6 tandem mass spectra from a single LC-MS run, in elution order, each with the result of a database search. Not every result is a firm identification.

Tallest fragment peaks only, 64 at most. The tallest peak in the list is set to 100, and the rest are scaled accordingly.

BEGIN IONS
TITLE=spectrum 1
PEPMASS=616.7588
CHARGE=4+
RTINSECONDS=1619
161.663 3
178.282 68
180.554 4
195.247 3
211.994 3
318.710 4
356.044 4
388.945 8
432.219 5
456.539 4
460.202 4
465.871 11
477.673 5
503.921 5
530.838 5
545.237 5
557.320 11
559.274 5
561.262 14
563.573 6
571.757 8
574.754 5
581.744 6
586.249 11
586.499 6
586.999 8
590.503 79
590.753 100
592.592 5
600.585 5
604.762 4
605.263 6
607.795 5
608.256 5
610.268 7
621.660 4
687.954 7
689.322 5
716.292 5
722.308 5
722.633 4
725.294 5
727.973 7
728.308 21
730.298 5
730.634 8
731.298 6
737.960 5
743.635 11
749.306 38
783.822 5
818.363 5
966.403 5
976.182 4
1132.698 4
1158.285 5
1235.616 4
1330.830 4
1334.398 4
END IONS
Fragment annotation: no ion series assigned
Proposed sequence: unidentified

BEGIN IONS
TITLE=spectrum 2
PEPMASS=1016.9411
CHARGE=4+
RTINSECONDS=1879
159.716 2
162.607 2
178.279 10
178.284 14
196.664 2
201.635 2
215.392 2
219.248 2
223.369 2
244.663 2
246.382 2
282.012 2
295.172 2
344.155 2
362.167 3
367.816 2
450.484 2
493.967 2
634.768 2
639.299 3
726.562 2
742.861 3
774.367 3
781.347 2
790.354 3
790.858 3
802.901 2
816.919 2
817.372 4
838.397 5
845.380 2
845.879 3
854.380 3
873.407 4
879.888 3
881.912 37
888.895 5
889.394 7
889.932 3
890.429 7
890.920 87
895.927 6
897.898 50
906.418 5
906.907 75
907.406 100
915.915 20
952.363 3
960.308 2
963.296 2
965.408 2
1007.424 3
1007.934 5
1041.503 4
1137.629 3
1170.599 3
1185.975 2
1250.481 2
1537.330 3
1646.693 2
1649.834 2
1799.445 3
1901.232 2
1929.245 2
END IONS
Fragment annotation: no ion series assigned
Proposed sequence: no peptide assigned

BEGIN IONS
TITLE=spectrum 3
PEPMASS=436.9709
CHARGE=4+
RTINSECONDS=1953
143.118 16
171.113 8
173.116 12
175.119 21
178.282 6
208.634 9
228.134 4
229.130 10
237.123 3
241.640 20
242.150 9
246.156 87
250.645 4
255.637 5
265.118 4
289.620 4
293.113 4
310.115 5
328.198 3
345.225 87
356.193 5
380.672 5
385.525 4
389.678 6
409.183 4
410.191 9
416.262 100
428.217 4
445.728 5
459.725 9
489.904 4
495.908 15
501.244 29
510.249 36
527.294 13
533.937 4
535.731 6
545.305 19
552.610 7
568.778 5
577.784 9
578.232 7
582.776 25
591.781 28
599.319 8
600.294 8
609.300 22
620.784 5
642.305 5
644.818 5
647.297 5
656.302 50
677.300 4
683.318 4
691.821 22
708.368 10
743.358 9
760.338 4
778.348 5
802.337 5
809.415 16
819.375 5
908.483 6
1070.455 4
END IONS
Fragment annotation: no ion series assigned
Proposed sequence: not identified

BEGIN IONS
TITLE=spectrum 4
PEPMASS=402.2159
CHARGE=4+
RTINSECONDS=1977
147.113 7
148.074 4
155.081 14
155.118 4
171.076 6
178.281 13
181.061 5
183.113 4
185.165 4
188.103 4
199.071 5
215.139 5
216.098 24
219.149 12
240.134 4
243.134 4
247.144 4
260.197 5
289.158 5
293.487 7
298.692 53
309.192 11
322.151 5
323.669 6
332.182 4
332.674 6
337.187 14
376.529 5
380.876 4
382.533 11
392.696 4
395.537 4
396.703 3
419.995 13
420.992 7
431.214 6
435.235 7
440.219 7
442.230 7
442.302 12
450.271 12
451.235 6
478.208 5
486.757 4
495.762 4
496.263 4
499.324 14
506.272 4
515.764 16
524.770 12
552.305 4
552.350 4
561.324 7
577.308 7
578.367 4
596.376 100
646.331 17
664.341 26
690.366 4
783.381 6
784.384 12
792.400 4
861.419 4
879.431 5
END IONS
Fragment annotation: no ion series assigned
Proposed sequence: no reliable match

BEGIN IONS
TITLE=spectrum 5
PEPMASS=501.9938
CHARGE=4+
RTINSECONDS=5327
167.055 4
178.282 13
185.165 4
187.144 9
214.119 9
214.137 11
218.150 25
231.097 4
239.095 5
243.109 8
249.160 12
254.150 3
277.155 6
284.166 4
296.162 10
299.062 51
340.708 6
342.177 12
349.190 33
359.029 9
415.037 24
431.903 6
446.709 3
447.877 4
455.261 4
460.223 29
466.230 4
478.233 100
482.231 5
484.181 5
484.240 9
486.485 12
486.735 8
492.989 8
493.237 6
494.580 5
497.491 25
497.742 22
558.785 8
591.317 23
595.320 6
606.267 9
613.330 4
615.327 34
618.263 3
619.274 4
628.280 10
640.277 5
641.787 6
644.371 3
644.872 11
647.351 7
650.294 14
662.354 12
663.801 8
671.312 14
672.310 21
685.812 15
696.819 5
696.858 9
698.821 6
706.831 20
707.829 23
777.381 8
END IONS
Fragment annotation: no ion series assigned
Proposed sequence: no peptide assigned

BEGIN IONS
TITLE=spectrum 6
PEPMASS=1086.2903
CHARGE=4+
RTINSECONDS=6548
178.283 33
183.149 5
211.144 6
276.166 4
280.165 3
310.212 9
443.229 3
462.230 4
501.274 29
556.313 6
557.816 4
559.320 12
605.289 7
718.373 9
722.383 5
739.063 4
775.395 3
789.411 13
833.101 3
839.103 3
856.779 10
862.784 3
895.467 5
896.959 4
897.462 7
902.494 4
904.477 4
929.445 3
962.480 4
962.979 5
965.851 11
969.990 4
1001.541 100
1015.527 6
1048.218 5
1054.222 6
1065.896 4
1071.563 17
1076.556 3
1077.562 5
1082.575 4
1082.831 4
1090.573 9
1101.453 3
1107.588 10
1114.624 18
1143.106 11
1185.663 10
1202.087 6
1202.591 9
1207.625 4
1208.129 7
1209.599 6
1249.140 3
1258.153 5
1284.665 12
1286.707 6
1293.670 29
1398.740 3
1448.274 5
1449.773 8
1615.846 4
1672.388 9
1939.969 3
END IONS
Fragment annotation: no ion series assigned
Proposed sequence: unknown

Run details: The sample comes from Bacillus subtilis subsp. subtilis str. 168. In-cell crosslinking mass spectrometry with the cleavable crosslinker DSSO was used to map protein-protein interactions in Bacillus subtilis. For this dataset the soluble proteome of crosslinked cells was separated by protein size exclusion chromatography into pools, each digested, with crosslinked peptides enriched and fractionated by cation exchange and peptide size exclusion chromatography before LC-MS; results were used to validate AlphaFold-Multimer models. Cells crosslinked in suspension with DSSO, lysed; soluble proteome fractionated by protein SEC into pools; tryptic digestion; crosslinked peptides enriched by SCX and separated by peptide SEC; Orbitrap Fusion Lumos or Q Exactive HF LC-MS/MS. Experimental condition: strain: 168; material: cells, soluble proteome; treatment: in-cell crosslinking with DSSO; extract: crosslinked peptides enriched by cation exchange and size exclusion chromatography. Protease for the digest: trypsin. Spectra from Orbitrap Fusion Lumos.